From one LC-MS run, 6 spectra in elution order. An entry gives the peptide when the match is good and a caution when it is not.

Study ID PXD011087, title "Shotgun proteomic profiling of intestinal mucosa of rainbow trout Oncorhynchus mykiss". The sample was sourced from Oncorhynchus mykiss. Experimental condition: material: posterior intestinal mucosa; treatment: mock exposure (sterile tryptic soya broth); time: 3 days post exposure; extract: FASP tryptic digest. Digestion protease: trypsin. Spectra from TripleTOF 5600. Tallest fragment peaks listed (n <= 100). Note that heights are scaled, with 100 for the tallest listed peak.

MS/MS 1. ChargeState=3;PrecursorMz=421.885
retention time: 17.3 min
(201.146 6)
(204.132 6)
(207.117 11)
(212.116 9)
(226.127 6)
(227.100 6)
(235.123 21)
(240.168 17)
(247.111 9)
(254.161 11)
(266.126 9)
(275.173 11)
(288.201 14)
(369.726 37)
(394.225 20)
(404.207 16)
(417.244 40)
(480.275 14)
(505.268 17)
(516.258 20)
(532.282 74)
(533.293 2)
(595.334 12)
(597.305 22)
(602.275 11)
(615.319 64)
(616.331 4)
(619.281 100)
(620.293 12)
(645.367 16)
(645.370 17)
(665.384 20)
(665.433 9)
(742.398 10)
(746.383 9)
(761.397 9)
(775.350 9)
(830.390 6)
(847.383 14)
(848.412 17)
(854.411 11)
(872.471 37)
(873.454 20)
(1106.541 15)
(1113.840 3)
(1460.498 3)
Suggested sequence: RPYSDLDNRK (medium)
Labelled peaks:
532.282,y4
645.367,y5 +L
254.161,b2 +RP
619.281,b5 +YSD
847.383,b7 +LD
830.390,y7-17

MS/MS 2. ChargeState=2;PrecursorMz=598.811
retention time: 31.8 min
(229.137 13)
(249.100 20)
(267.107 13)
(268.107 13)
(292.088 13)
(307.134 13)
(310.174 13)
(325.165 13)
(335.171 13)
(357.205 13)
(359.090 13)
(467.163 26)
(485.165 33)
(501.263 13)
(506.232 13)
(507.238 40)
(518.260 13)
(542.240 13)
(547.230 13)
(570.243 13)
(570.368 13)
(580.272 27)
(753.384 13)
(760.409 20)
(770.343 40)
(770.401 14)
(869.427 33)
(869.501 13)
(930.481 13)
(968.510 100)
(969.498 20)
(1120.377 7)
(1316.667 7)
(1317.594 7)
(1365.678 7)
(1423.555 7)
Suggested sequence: no peptide assigned

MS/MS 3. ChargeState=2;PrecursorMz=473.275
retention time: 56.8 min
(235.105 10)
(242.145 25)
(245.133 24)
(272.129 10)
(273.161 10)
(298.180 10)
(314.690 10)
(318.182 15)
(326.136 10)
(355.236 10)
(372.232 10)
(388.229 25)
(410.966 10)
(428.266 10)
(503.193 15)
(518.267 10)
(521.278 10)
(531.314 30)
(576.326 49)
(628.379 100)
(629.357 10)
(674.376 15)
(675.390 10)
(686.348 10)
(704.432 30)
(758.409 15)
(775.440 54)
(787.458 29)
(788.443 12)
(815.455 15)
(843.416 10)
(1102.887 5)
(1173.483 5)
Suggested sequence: VAFPADVVK (low)
Labelled peaks:
531.314,y5
628.379,y6 +P
314.690,y6(2+)
775.440,y7 +F
388.229,y7(2+)
318.182,b3 +VAF
758.409,y7-17

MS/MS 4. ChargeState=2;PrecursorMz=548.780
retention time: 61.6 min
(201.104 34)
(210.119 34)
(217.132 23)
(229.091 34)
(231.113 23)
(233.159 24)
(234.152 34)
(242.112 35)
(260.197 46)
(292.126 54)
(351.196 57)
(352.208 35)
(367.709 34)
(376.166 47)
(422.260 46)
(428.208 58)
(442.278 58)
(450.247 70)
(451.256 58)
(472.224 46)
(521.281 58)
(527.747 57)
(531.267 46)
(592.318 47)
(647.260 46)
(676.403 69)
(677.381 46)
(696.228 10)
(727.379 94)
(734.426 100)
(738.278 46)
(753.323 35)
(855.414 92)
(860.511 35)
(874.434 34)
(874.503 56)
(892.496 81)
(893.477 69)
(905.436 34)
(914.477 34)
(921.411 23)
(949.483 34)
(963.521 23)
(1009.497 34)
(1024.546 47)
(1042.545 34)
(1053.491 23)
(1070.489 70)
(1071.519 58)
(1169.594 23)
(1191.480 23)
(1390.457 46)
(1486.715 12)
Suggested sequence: unassigned

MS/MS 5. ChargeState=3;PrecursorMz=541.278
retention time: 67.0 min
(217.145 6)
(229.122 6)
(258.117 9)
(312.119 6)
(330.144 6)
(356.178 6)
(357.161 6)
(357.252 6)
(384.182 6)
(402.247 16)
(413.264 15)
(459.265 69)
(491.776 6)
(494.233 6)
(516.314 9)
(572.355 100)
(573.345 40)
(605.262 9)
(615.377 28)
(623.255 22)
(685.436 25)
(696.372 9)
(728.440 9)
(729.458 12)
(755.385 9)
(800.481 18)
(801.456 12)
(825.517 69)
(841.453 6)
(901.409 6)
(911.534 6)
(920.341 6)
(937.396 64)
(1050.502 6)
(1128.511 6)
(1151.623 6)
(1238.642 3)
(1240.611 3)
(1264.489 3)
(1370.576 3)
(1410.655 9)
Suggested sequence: TTYQEAQDILGNLR (fairly high)
Modified residues: none | Matched intensity: 48% | Cleavages seen: 6 of 13
Labelled peaks:
402.247,y3 +NLR
459.265,y4 +G
572.355,y5 +L
685.436,y6 +I
494.233,b4
623.255,b5 +E
937.396,b8 +AQD
491.776,y9-17(2+)
1238.642,y11-18
605.262,b5-18

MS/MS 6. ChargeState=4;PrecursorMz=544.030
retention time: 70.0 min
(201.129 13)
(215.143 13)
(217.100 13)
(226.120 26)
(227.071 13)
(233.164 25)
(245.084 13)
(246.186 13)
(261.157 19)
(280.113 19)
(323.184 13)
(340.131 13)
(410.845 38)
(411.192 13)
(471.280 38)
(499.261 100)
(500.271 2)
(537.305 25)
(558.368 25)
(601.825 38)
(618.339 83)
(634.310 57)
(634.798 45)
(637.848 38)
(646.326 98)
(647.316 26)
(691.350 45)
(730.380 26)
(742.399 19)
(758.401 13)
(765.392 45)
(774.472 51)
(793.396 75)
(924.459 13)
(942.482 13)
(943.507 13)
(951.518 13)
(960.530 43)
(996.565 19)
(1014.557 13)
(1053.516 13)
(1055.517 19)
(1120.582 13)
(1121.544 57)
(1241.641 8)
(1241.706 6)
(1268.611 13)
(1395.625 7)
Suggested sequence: RPSSAFFIFC(cam)ADFRPQVK (fairly high)
Modified residues: carbamidomethylation on C10 | Matched intensity: 41% | Cleavages seen: 7 of 17
Labelled peaks:
246.186,y2 +VK
774.472,y6
960.530,y8 +AD
634.310,y10(2+) +FC(cam)
499.261,b5
646.326,b6 +F
793.396,b7 +F
943.507,y8-17
323.184,b3-18
411.192,b4-17
618.339,a6